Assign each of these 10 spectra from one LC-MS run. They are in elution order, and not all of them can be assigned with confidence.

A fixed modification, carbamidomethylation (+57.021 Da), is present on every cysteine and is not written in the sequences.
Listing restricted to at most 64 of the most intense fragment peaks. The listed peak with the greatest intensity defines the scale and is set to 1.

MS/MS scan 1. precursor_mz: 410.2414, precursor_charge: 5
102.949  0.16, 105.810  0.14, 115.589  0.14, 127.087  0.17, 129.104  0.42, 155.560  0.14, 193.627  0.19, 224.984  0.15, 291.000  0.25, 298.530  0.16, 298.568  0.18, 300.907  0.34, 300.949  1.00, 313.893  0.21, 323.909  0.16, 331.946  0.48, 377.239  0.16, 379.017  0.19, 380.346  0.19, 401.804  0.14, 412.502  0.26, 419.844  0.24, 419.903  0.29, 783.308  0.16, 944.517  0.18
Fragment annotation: no ion series assigned
Potential peptides: unknown

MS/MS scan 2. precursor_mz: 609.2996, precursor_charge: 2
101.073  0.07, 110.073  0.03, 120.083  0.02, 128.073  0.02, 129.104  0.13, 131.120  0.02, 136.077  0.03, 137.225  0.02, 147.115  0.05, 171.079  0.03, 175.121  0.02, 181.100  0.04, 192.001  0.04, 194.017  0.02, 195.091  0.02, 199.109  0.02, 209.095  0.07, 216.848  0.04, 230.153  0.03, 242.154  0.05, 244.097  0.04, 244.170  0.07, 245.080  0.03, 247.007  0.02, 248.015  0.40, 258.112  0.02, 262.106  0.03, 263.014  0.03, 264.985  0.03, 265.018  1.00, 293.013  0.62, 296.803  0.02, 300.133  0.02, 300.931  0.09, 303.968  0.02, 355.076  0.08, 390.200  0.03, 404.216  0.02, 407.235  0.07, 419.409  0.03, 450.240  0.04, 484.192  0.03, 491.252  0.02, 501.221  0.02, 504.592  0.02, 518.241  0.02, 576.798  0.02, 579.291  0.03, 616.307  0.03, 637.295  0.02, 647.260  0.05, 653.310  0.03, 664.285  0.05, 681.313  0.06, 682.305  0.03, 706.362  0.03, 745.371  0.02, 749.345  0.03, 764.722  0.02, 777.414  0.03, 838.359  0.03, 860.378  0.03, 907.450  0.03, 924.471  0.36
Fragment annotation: no ion series assigned
Potential peptides: unknown

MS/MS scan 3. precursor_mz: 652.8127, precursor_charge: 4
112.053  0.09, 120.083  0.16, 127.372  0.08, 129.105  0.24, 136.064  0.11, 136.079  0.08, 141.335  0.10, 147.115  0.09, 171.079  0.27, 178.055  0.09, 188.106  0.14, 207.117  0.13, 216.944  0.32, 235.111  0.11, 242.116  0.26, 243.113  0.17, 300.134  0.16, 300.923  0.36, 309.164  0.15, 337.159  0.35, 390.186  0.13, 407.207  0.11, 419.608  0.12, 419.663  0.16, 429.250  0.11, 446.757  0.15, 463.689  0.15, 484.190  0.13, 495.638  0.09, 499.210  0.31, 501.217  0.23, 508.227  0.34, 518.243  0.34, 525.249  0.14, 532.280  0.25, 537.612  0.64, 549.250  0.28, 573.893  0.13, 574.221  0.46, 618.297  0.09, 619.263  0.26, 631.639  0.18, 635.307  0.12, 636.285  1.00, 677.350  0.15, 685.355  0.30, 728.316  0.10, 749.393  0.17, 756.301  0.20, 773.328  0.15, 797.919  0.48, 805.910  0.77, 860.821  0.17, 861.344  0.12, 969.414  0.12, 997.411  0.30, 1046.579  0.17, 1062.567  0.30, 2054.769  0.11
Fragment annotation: no ion series assigned
Potential peptides: no confident match

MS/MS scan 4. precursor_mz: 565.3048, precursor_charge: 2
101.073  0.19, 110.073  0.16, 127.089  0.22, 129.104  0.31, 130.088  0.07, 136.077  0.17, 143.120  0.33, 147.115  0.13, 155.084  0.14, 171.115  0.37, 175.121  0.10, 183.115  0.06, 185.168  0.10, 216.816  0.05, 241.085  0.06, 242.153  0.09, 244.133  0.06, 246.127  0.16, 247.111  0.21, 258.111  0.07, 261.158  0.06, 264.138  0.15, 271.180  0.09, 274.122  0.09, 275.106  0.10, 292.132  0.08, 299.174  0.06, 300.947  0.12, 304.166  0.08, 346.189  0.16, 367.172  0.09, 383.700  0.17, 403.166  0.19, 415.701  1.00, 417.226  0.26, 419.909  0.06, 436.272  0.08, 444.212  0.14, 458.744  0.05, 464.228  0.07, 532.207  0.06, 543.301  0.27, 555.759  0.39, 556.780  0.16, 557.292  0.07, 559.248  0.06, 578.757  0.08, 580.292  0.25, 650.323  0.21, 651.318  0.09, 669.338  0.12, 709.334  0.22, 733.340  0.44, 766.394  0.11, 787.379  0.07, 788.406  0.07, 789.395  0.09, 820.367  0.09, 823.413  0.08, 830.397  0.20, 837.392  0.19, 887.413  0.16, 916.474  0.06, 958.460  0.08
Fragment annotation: no ion series assigned
Potential peptides: unassigned

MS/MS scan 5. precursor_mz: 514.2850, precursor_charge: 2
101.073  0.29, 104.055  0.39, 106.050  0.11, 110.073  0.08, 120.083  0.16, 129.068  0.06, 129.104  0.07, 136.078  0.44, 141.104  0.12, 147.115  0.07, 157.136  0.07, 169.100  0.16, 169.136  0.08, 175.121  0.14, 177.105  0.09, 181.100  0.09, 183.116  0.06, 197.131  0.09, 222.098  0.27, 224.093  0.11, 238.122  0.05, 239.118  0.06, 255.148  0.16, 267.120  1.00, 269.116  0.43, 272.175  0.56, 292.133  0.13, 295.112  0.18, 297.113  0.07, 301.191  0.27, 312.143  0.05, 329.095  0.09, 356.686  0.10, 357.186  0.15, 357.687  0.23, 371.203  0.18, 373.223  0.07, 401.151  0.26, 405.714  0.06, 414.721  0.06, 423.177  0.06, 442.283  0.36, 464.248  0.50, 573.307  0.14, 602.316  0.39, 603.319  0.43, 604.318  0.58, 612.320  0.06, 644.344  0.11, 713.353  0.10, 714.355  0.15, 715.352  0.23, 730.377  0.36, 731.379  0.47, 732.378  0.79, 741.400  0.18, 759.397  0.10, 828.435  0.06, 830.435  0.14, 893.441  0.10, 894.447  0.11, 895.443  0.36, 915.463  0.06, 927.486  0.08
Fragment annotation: no ion series assigned
Potential peptides: no confident match

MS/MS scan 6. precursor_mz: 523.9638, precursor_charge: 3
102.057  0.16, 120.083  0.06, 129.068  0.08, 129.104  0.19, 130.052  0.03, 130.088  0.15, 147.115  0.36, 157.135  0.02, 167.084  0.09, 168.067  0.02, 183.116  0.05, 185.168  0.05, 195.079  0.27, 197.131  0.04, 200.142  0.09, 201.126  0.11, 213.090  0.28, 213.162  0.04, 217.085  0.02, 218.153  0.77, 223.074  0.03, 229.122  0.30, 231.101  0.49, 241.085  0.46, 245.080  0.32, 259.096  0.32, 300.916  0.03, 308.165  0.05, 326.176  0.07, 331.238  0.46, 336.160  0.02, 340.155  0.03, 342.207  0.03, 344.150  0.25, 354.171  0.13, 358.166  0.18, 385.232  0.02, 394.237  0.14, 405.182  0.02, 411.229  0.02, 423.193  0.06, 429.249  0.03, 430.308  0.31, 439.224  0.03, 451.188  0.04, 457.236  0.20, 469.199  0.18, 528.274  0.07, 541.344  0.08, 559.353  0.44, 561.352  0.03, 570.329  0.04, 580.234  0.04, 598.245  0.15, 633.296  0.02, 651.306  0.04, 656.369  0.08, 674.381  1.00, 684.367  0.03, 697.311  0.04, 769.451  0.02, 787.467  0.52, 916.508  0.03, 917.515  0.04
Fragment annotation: no ion series assigned
Potential peptides: unidentified

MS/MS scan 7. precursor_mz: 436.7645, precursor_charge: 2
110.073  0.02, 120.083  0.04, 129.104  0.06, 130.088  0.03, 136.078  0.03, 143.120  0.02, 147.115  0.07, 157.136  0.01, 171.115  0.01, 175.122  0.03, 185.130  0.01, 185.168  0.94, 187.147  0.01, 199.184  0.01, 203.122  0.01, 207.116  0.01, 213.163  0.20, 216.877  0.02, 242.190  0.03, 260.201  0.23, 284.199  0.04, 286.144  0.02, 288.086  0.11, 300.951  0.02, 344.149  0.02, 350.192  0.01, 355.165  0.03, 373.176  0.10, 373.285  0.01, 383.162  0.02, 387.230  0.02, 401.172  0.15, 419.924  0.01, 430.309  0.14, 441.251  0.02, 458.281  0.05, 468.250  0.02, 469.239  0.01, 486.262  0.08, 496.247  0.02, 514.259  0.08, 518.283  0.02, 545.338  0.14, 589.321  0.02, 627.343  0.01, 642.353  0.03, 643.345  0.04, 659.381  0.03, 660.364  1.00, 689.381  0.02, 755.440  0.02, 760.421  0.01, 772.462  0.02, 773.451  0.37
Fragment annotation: 147.115 = y1 +K | 589.321 = y5 | 660.364 = y6 +A | 773.451 = y7 +L | 387.230 = y7++ | 213.163 = b2 +VL | 284.199 = b3 +A | 627.343 = b6 +EVD | 129.104 = y1-H2O | 130.088 = y1-NH3 | 642.353 = y6-H2O | 643.345 = y6-NH3 | 755.440 = y7-H2O | 185.168 = a2 | 157.136 = LA-CO internal | 185.130 = LA internal | 344.149 = EVD internal
Potential peptides:
* VLAEVDVK [75%]

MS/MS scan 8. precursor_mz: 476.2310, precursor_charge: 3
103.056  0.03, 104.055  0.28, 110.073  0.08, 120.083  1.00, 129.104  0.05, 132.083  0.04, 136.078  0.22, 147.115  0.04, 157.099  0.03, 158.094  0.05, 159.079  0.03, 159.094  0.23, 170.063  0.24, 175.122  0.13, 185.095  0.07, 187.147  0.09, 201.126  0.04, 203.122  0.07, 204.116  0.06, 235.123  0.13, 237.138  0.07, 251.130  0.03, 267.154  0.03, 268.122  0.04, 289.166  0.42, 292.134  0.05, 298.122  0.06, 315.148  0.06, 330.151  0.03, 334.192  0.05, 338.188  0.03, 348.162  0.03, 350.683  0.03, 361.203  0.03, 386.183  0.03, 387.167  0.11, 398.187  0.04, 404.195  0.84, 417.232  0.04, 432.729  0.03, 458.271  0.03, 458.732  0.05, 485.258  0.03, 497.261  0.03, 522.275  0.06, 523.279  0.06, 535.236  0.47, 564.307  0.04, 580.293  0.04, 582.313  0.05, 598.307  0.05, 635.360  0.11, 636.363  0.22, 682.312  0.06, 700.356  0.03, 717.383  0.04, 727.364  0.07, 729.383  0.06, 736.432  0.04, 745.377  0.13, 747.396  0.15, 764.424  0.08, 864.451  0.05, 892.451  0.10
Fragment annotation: no ion series assigned
Potential peptides: unidentified

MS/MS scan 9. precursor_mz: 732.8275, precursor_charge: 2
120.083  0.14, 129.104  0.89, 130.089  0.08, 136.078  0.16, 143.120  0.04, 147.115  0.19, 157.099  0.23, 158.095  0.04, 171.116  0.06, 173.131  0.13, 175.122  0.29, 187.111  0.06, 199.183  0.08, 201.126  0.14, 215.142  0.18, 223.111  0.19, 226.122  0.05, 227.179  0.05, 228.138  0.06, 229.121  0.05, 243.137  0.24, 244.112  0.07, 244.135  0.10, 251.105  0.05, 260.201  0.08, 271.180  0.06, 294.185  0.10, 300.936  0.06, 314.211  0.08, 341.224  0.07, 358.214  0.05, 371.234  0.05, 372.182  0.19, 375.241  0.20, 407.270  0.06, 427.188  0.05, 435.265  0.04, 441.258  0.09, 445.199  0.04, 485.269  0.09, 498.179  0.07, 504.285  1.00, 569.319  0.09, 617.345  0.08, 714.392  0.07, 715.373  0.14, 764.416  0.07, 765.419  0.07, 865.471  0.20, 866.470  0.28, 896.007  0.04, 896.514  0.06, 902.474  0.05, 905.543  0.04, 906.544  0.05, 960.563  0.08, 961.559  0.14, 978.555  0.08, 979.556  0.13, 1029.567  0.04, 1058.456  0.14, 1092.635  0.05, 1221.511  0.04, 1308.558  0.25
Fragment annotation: no ion series assigned
Potential peptides: unknown

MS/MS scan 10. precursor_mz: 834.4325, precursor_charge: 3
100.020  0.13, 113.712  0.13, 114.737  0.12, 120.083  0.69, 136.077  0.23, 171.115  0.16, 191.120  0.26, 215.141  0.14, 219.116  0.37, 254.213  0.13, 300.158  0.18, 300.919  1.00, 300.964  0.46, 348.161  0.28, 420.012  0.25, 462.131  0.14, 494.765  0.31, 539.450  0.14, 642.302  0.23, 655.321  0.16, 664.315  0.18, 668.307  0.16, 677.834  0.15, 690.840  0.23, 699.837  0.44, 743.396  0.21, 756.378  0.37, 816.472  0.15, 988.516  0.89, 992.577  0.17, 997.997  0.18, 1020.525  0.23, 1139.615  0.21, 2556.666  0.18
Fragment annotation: no ion series assigned
Potential peptides: no reliable match

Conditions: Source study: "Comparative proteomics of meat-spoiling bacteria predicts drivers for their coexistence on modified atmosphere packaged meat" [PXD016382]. Conditions of this sample: material: bacterial cells; medium: meat simulation medium; time: exponential growth phase. Cleavage enzyme: trypsin. Run on Q Exactive HF-X, fragmented with HCD.